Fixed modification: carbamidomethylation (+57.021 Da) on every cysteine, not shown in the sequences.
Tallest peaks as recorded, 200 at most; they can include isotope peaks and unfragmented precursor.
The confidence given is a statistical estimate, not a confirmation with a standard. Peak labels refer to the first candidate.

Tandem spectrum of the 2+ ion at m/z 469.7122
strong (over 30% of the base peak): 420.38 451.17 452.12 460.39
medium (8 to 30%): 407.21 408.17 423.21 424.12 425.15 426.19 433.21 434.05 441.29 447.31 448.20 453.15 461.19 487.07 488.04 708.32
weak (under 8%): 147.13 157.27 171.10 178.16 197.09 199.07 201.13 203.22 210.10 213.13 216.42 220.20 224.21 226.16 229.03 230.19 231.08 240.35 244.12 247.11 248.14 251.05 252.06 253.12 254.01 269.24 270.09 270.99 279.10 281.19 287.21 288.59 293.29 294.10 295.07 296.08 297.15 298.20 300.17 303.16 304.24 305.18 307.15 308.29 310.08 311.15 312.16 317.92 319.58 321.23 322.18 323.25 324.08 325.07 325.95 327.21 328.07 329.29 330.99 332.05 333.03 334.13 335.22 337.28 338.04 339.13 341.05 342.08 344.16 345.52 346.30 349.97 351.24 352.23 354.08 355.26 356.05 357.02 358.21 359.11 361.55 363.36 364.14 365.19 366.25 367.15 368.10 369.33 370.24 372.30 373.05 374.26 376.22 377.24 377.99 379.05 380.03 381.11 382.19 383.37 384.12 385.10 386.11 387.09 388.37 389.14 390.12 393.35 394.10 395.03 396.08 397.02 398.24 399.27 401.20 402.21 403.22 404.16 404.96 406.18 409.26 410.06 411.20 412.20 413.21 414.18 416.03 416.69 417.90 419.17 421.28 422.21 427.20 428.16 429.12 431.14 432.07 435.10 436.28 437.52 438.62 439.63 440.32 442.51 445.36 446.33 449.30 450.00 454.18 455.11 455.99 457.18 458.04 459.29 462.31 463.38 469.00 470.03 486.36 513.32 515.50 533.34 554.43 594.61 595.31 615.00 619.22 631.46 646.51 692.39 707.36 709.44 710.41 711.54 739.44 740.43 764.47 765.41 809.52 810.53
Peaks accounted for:
| m/z | ion |
|---|---|
| 394.10 | b3 |
| 420.38 | y8^2+ |
| 423.21 | a4 |
| 433.21 | b4-H2O |
| 451.17 | b4 |
| 460.39 | precursor-H2O^2+ |
| 488.04 | y5 |
| 707.36 | b7 |
Proposed peptide: [+27.9949]-AFM[+15.9949]GQGAGR (confidence 0.70)
Precursor neutral mass: 937.410 Da

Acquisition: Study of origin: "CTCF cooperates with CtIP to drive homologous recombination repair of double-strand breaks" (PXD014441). Source organism: Homo sapiens. Recorded for this sample: strain: HEK293T; material: cells; genotype: transient expression of SFB-tagged CTCF; treatment: untreated; dose: 0 Gy; extract: SFB tandem affinity pull-down (streptavidin, S-protein), in-gel trypsin digest. The protease used was trypsin. Instrument = Orbitrap Fusion Lumos; fragmentation = CID. Fragment masses are of low resolution, good to about 0.5 m/z.